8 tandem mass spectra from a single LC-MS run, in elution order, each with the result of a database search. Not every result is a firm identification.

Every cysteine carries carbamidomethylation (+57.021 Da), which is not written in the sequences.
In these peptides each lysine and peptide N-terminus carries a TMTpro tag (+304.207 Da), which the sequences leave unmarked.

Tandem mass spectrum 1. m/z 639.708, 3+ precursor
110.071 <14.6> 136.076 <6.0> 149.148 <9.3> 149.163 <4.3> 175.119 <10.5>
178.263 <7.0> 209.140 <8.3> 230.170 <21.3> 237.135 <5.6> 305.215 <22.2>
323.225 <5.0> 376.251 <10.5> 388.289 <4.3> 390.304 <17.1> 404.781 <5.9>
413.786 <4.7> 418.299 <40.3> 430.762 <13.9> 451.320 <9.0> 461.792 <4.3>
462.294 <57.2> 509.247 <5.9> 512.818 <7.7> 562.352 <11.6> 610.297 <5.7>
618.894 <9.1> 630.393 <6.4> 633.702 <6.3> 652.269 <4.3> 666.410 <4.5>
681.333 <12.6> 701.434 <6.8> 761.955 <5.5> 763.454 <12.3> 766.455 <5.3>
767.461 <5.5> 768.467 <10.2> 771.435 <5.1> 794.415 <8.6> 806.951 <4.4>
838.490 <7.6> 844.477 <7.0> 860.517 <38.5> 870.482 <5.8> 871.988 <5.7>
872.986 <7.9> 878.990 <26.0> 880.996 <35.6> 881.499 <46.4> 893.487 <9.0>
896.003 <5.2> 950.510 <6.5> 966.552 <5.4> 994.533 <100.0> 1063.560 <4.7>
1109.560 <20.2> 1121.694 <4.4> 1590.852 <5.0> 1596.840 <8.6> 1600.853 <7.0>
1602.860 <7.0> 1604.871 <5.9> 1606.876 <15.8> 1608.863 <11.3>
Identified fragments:
* 175.119 = y1 +R
* 509.247 = y5
* 610.297 = y6 +T
* 681.333 = y7 +A
* 794.415 = y8 +I
* 893.487 = y9 +V
* 994.533 = y10 +T
* 1109.560 = y11 +N[+0.9840]
* 771.435 = y12^2 +K
* 376.251 = b1 +A
* 404.781 = b2^2 +K
* 462.294 = b3^2 +N[+0.9840]
* 512.818 = b4^2 +T
* 562.352 = b5^2 +V
* 618.894 = b6^2 +I
* 761.955 = b10^2
* 633.702 = prec-18^3
* 136.076 = immonium Y
* 305.215 = whole tag
Interpretation: AKN[+0.9840]TVIATGGYGR
How sure: 99%
Other candidates: none in contention

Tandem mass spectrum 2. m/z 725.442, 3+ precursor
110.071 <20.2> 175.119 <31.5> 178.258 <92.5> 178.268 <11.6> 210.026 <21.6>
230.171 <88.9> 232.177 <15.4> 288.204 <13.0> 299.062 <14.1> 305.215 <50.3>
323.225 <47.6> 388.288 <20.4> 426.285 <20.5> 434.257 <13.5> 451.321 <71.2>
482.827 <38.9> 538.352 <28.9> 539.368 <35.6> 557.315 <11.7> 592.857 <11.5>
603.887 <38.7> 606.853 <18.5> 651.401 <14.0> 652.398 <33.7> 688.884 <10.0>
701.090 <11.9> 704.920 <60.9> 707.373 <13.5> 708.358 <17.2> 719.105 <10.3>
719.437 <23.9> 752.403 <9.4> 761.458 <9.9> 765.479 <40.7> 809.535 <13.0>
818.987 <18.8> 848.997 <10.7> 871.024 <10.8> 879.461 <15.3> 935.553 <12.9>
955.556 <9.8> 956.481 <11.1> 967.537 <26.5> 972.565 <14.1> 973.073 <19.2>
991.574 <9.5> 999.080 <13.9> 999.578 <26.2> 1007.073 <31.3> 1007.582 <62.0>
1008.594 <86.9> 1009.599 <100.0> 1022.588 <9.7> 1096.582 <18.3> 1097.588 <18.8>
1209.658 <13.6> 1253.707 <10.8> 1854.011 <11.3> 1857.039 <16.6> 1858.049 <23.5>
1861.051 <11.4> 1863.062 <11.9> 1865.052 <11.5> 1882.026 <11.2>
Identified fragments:
* 451.321 = y1 +K
* 538.352 = y2 +S
* 652.398 = y3 +N
* 765.479 = y4 +L
* 967.537 = y6 +SD
* 1096.582 = y7 +E
* 1209.658 = y8 +I
* 426.285 = b2^2 +NK
* 482.827 = b3^2 +L
* 539.368 = b4^2 +I
* 603.887 = b5^2 +E
* 704.920 = b7^2 +SD
* 761.458 = b8^2 +L
* 719.105 = prec-18^3
* 719.437 = prec-17^3
* 305.215 = whole tag
* 1097.588 = y7 13C
Interpretation: NKLIESDLNSK via the M+1 peak
How sure: 99%
Other candidates: none in contention

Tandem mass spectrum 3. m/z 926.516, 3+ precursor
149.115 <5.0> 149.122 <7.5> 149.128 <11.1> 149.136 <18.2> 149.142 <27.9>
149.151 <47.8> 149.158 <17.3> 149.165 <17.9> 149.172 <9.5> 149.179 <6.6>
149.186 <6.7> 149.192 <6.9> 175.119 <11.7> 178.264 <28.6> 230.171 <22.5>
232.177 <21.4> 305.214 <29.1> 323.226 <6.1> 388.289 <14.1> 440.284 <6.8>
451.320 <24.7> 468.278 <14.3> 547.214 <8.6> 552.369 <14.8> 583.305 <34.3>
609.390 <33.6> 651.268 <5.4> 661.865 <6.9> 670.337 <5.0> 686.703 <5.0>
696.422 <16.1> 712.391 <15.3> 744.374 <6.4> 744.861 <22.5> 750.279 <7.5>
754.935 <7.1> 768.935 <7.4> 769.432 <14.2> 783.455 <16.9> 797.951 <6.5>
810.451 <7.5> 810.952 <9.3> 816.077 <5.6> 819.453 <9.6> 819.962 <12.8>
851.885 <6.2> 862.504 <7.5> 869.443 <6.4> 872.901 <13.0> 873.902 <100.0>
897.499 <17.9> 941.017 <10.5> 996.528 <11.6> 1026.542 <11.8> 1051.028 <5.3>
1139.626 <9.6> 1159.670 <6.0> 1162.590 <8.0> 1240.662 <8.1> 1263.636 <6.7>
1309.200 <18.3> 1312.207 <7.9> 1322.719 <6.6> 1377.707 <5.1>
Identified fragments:
* 451.320 = y1 +K
* 552.369 = y2 +T
* 609.390 = y3 +G
* 696.422 = y4 +S
* 783.455 = y5 +S
* 897.499 = y6 +N
* 1026.542 = y7 +E
* 1139.626 = y8 +L
* 1240.662 = y9 +T
* 468.278 = b1 +Y
* 583.305 = b2 +D
* 670.337 = b3 +S
* 1159.670 = b5 +GK
* 1322.719 = b6 +Y
* 661.865 = b6^2
* 712.391 = b7^2 +T
* 768.935 = b8^2 +L
* 819.453 = b9^2 +T
* 810.451 = b9-18^2
* 440.284 = a1
* 305.214 = whole tag
* 769.432 = b8^2 13C
* 810.952 = b9-18^2 13C
* 819.962 = b9^2 13C
Interpretation: YDSGKYTLTLENSSGTK via the M+1 peak
How sure: 99%
Other candidates: none in contention

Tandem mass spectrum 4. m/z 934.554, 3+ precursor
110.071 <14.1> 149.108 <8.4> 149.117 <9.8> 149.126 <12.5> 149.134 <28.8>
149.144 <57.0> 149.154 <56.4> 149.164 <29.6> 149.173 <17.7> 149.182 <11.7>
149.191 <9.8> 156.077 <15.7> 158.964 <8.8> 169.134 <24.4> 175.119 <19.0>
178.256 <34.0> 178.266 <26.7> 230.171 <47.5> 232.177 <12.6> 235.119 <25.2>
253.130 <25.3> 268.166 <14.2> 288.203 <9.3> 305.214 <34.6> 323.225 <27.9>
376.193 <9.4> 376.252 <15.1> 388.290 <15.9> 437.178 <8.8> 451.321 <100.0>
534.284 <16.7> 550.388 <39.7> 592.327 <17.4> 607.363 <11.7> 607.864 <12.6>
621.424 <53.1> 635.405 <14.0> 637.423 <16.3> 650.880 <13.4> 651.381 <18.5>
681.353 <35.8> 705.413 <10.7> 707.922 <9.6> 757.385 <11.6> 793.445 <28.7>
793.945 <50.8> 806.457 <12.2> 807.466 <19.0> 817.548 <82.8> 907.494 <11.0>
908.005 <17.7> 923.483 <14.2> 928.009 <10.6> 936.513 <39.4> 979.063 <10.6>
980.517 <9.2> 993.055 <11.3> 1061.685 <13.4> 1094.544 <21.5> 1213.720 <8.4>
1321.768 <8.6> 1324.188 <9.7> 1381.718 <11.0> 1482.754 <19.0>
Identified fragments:
* 451.321 = y1 +K
* 550.388 = y2 +V
* 621.424 = y3 +A
* 817.548 = y5 +PV
* 1213.720 = b5
* 607.363 = b5^2
* 650.880 = b6^2 +S
* 793.445 = b9^2 +LGD
* 907.494 = b11^2 +LD
* 268.166 = GIP internal
* 305.214 = whole tag
* 607.864 = b5^2 13C
* 651.381 = b6^2 13C
* 793.945 = b9^2 13C
Interpretation: YKQGQSLGDLDGIPVAVK via the M+1 peak
How sure: 90%
Other candidates: none in contention

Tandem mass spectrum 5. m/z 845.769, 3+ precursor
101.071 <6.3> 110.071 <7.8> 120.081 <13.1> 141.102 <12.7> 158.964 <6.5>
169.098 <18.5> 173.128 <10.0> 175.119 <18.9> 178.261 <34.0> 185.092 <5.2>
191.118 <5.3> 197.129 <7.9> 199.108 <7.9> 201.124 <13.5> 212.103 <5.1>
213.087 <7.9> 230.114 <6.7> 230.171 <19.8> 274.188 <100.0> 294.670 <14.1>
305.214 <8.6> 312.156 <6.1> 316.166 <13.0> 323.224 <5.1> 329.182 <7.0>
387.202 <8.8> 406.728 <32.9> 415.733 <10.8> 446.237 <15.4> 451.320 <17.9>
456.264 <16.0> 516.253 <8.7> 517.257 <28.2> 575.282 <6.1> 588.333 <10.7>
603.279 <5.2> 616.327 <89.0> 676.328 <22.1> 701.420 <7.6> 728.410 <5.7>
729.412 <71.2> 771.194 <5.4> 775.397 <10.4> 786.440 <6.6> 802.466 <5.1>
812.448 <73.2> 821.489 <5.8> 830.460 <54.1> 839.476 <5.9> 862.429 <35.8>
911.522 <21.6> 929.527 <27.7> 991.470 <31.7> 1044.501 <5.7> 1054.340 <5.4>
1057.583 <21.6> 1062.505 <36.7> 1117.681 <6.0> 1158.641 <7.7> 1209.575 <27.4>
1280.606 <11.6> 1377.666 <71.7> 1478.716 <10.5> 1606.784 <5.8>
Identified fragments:
* 175.119 = y1 +R
* 274.188 = y2 +V
* 446.237 = y4 +GD
* 575.282 = y5 +E
* 676.328 = y6 +T
* 775.397 = y7 +V
* 862.429 = y8 +S
* 991.470 = y9 +E
* 1062.505 = y10 +A
* 1209.575 = y11 +F
* 1280.606 = y12 +A
* 1377.666 = y13 +P
* 1478.716 = y14 +T
* 1606.784 = y15 +Q
* 517.257 = b2 +N[-17.0265]D
* 616.327 = b3 +V
* 729.412 = b4 +I
* 830.460 = b5 +T
* 929.527 = b6 +V
* 1057.583 = b7 +Q
* 1158.641 = b8 +T
* 1044.501 = y10-18
* 812.448 = b5-18
* 911.522 = b6-18
* 588.333 = a3
* 701.420 = a4
* 802.466 = a5
* 141.102 = PA-28 internal
* 169.098 = PA internal
* 173.128 = TV-28 internal
* 199.108 = TP internal
* 201.124 = TV internal
* 212.103 = QT-18 internal
* 230.114 = QT internal
* 316.166 = PAF internal
* 329.182 = TVQ internal
* 387.202 = PAFA internal
* 603.279 = PAFAES internal
* 101.071 = immonium Q
* 120.081 = immonium F
* 305.214 = whole tag
Interpretation: N[-17.0265]DVITVQTPAFAESVTEGDVR
How sure: 75%
Other candidates: something else (25%)

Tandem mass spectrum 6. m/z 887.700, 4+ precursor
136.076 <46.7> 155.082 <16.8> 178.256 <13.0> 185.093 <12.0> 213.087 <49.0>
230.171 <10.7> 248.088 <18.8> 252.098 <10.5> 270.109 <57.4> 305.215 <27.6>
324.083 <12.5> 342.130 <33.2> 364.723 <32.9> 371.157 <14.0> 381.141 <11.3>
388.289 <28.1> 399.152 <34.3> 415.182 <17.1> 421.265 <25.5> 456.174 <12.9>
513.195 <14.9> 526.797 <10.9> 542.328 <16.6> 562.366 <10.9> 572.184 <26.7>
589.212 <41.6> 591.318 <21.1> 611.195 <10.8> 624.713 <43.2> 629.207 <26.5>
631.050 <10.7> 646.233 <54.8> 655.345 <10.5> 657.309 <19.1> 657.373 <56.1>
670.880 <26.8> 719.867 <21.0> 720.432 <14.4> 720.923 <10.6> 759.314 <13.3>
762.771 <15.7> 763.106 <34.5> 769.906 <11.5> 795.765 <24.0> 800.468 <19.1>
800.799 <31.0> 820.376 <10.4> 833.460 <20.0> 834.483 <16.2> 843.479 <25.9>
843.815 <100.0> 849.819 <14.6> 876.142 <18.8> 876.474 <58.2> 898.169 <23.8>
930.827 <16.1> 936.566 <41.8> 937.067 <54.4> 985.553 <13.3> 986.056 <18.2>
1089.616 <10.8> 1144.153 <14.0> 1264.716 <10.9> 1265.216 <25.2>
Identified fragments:
* 248.088 = y2 +ND
* 589.212 = y5 +PDE
* 646.233 = y6 +G
* 759.314 = y7 +L
* 562.366 = b2 +RT
* 526.797 = b6^2
* 591.318 = b7^2 +E
* 655.345 = b8^2 +Q
* 719.867 = b9^2 +E
* 985.553 = b11^2 +VK
* 657.373 = b11^3
* 876.142 = b17^3
* 572.184 = y5-17
* 629.207 = y6-17
* 364.723 = b4-98^2
* 421.265 = b5-98^2
* 542.328 = b7-98^2
* 670.880 = b9-98^2
* 936.566 = b11-98^2
* 1264.716 = b17-98^2
* 270.109 = GPD internal
* 342.130 = PDE internal
* 399.152 = GPDE internal
* 415.182 = PSTE internal
* 456.174 = PDEN internal
* 657.309 = PSTELE internal
* 136.076 = immonium Y
* 305.215 = whole tag
* 937.067 = b11-98^2 13C
* 986.056 = b11^2 13C
* 1265.216 = b17-98^2 13C
Interpretation: RTPS[+79.9663]LLEQEVKPSTELEYLGPDEND
How sure: 95%
Other candidates: none in contention

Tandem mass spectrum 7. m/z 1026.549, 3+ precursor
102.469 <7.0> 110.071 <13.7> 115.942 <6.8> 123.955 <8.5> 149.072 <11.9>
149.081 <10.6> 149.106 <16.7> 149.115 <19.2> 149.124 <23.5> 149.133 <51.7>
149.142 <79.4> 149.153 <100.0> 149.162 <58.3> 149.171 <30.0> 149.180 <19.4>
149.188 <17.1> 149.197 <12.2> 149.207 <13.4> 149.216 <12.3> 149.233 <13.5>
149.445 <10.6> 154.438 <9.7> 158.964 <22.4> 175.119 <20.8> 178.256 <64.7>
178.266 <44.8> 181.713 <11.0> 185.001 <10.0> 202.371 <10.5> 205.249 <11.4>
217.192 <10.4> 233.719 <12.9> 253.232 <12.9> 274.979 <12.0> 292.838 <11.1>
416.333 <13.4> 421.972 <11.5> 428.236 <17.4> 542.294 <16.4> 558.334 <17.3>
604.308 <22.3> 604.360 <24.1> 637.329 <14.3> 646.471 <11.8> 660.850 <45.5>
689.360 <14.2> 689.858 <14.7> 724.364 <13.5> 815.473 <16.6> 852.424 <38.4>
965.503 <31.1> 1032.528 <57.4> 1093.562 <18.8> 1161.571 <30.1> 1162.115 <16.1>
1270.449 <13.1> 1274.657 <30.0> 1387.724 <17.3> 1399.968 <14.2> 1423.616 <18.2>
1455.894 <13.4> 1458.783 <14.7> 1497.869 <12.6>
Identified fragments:
* 175.119 = y1 +R
* 558.334 = y5
* 815.473 = y8 +GSI
* 1032.528 = y10 +GC
* 1161.571 = y11 +E
* 1274.657 = y12 +L
* 1387.724 = y13 +I
* 1458.783 = y14 +A
* 637.329 = b4
* 724.364 = b5 +S
* 852.424 = b6 +Q
* 965.503 = b7 +L
* 1093.562 = b8 +Q
Interpretation: GMGSSQLQNLGAAVAILEGCGSIQGVVR via the M+1 peak
How sure: 90%
Other candidates: none in contention

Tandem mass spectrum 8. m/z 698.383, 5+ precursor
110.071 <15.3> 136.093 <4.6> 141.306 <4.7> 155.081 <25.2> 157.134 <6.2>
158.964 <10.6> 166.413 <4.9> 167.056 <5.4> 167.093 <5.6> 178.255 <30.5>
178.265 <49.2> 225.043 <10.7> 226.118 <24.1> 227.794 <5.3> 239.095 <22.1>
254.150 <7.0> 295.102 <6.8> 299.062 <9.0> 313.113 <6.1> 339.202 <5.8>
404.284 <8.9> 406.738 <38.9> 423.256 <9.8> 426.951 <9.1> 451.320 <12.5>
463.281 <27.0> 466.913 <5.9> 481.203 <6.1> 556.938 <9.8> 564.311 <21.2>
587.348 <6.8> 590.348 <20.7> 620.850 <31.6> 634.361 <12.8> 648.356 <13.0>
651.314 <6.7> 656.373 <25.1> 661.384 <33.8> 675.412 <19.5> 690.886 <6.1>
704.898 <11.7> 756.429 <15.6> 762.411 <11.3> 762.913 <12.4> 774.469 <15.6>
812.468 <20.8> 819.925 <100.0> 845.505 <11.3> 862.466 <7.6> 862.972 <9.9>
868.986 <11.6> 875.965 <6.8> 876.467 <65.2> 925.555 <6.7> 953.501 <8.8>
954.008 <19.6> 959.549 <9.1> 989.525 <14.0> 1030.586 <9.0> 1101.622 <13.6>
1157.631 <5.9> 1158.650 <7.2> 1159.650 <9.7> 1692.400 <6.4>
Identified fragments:
* 451.320 = y1 +K
* 675.412 = y3 +AH[+15.9949]
* 812.468 = y4 +H
* 406.738 = y4^2
* 925.555 = y5 +L
* 463.281 = y5^2
* 564.311 = y7^2 +SD
* 620.850 = y8^2 +L
* 656.373 = y9^2 +A
* 756.429 = y11^2 +LS
* 868.986 = y14^2 +PGA
* 404.284 = b1 +V
* 590.348 = b3 +AD
* 661.384 = b4 +A
* 774.469 = b5 +L
* 845.505 = b6 +A
* 959.549 = b7 +N
* 1030.586 = b8 +A
* 1101.622 = b9 +A
* 1158.650 = b10 +G
* 648.356 = b11^2 +H
* 704.898 = b12^2 +L
* 762.411 = b13^2 +D
* 819.925 = b14^2 +D
* 876.467 = b15^2 +L
* 953.501 = b17^2 +PG
* 587.348 = y2-17
* 690.886 = y10-18^2
* 155.081 = PG internal
* 226.118 = PGA internal
* 339.202 = LPGA internal
* 481.203 = HLDD internal
* 110.071 = immonium H
* 762.913 = b13^2 13C
* 954.008 = b17^2 13C
* 1159.650 = b10 13C
Interpretation: VADALANAAGHLDDLPGALSALSDLHAH[+15.9949]K
How sure: 75%
Other candidates: something else (25%)

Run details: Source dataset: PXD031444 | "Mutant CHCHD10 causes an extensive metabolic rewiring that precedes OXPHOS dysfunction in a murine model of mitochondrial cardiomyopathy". The sample under study is from Mus musculus. Conditions of this sample: material: heart. The digesting enzyme was trypsin. MS instrument: Orbitrap Fusion Lumos | fragmentation: HCD.